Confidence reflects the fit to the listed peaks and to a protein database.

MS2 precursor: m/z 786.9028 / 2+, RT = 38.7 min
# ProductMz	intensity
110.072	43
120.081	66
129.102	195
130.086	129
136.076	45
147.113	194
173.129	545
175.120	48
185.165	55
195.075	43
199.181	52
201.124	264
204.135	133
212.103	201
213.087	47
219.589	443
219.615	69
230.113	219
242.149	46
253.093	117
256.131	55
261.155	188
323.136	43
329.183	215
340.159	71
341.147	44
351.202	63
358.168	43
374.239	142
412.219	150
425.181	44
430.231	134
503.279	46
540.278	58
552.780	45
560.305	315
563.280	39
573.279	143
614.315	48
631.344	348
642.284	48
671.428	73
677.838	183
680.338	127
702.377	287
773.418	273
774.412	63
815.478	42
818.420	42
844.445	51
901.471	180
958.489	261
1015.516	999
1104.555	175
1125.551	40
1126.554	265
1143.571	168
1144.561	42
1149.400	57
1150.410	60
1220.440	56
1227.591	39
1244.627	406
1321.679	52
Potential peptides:
#1 SLQTQGGGAAAAGELNK - very strong, 99%
Modifications: none | Theoretical neutral mass: 1571.7903 Da | Backbone bonds with an ion: 15 of 16 | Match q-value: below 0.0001 | Protein: Bruchpilot, isoform N (brp, A0ACD4DAP6) | Residues: 2139-2155 | Taxon: Drosophila melanogaster | Neutral mass: 1571.791 Da
Interpreted peaks:
y1-H2O: 129.102
y1-NH3: 130.086
y1: 147.113
a2: 173.129
b2: 201.124
QT-H2O internal: 212.103
QT internal: 230.113
LQ internal: 242.149
y2: 261.155
b3: 329.183
y3: 374.239
b4-H2O: 412.219
b4: 430.231
y4: 503.279
b5-H2O: 540.278
y5: 560.305
y13-H2O²⁺: 563.280
y6-NH3: 614.315
y6: 631.344
y15-H2O²⁺: 677.838
y7: 702.377
y8: 773.418
y9: 844.445
y10: 901.471
y11: 958.489
y12: 1015.516
y13-H2O: 1125.551
y13-NH3: 1126.554
y13: 1143.571
y14-NH3: 1227.591
y14: 1244.627

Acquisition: Sample from Drosophila melanogaster. Experimental condition: material: flight muscle. Peptides were generated by digestion with trypsin. Instrument: Q Exactive HF, HCD.